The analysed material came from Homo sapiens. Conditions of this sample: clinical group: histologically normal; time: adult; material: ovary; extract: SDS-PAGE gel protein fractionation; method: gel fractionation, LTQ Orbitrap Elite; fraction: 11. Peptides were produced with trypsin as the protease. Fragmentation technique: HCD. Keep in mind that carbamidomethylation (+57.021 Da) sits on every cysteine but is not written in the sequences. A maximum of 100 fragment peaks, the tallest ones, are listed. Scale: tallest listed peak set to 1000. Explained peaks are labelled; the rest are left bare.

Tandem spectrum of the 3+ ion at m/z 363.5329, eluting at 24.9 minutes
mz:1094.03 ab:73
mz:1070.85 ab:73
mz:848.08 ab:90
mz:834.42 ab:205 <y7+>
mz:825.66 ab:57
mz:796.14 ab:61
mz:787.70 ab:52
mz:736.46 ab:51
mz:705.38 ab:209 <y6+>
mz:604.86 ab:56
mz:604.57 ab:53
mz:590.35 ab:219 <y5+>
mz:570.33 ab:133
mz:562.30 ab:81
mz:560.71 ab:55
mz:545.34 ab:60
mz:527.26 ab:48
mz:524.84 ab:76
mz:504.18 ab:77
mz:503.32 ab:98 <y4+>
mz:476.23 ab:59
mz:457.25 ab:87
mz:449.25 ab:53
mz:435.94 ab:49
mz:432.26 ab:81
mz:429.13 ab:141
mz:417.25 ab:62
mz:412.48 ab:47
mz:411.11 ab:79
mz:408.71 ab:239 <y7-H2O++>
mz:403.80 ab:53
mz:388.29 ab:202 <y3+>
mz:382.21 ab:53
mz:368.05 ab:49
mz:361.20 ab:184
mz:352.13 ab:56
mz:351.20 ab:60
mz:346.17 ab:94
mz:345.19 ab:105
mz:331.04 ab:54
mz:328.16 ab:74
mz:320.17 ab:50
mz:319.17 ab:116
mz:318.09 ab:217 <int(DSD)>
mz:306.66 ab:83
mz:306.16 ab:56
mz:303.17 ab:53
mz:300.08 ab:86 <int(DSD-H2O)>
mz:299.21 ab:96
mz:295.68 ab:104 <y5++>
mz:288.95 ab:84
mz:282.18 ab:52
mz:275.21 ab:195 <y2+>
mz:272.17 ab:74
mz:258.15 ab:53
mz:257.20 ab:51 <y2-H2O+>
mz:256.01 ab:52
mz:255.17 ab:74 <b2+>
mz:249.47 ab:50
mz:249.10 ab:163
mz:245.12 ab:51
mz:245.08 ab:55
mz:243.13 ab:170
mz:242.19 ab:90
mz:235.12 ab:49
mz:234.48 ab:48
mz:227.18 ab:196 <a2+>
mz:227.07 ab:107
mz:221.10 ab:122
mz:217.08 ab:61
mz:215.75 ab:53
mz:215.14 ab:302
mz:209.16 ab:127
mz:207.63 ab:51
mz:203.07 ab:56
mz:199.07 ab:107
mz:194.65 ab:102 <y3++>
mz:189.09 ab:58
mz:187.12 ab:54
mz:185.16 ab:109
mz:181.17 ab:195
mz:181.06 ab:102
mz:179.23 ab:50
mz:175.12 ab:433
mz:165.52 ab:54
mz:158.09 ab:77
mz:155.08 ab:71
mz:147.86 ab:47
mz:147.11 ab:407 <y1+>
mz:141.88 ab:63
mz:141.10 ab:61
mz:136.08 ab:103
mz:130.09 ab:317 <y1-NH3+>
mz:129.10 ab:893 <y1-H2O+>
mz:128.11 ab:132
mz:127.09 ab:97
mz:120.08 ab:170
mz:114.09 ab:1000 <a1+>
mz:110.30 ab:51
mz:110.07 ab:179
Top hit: [+42.0106]-VLEDSDLKK, probability 99%
Modifications: acetylation on the N-terminus; Calculated monoisotopic mass: 1087.5761 Da; Explained intensity: 40%; Bonds covered: 7 of 8; Observed mass: 1087.577 Da; Stretches of unproven order: V1-L2